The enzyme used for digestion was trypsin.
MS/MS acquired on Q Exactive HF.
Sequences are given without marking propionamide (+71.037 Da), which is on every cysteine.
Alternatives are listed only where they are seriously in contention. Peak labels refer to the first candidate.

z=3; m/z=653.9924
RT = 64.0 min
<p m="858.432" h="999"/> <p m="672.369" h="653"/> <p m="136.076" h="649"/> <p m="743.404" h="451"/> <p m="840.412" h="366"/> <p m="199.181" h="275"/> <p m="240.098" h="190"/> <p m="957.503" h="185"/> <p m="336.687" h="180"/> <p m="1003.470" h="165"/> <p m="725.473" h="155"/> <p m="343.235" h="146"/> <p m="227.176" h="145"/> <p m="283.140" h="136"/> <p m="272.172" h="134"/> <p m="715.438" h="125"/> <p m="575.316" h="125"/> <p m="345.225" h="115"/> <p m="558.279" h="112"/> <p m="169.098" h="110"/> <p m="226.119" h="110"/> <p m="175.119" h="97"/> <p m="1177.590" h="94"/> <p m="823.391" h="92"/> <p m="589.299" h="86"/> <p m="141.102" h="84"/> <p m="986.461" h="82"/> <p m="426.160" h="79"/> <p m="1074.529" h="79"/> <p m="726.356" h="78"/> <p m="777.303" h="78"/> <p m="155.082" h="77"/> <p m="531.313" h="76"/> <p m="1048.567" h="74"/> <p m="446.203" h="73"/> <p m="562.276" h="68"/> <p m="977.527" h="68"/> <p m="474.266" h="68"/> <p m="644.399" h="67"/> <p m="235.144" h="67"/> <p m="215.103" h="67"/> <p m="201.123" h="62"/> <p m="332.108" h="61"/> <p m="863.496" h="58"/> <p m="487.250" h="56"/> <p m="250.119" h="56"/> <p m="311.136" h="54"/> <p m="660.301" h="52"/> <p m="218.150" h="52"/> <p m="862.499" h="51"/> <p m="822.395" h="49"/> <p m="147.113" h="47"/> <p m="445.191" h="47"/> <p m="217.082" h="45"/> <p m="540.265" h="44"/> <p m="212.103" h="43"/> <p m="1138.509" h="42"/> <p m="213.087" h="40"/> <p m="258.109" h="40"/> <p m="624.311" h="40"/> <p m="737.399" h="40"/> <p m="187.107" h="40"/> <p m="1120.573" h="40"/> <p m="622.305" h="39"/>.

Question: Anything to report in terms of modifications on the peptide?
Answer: No, nothing to report.

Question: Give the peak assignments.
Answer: 136.076 immonium Y, 141.102 internal-PA-CO, 169.098 internal-PA, 175.119 y1, 187.107 internal-VD-CO, 199.181 a2, 201.123 internal-LS, 213.087 internal-DP, 215.103 internal-VD, 217.082 internal-SE, 227.176 b2, 283.140 internal-PAN, 332.108 internal-SED, 336.687 y6^2+, 345.225 y3, 445.191 internal-LSED, 446.203 internal-PANY, 474.266 y4, 540.265 b5-H2O, 558.279 b5, 575.316 y5, 660.301 internal-PANYVD, 672.369 y6, 743.404 y7, 822.395 b8-H2O, 823.391 b8-NH3, 840.412 b8, 858.432 y8, 957.503 y9, 1003.470 b9, 1120.573 y10

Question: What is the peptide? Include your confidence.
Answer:
- LLSEDPANYVDAPTEGIR [secure, 99%]
Further peaks fit a co-eluting peptide: EQADFALEALAK, 2+, precursor 653.34. Ions: 147.113 y1, 218.150 y2, 258.109 b2, 531.313 y5, 644.399 y6, 715.438 y7, 862.499 y8, 977.527 y9, 1048.567 y10